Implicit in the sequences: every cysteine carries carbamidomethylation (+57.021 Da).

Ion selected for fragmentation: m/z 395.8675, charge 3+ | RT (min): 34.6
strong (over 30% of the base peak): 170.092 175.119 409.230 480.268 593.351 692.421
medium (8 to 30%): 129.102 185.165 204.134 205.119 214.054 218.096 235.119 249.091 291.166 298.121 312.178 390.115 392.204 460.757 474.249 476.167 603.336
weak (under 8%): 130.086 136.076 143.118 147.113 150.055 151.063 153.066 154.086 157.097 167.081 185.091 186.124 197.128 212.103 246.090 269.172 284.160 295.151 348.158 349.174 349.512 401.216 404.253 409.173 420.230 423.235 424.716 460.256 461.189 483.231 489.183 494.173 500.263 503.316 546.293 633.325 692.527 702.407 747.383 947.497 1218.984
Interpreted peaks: 175.119 y1 | 205.119 y3^2 | 218.096 a2 | 235.119 internal PH | 246.090 b2 | 249.091 internal TM[+15.9949] | 295.151 y2-17 | 312.178 y2 | 348.158 internal TM[+15.9949]V | 392.204 y3-17 | 409.230 y3 | 420.230 y7^2 | 476.167 b4-18 | 480.268 y4 | 494.173 b4 | 593.351 y5 | 692.421 y6
Call: NMTM[+15.9949]VLAPHR (confident, 99%)
Error: +1.0 ppm
Bond coverage: 8 of 9
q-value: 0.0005
Residues the ladder does not order: N1-M2

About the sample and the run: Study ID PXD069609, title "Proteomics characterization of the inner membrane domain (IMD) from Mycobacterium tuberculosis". The sample derives from Mycobacterium tuberculosis TBR27. The sample: material: inner membrane domain fraction; medium: Middlebrook 7H9 with OADC. Protease: trypsin. Acquisition was done on Q Exactive.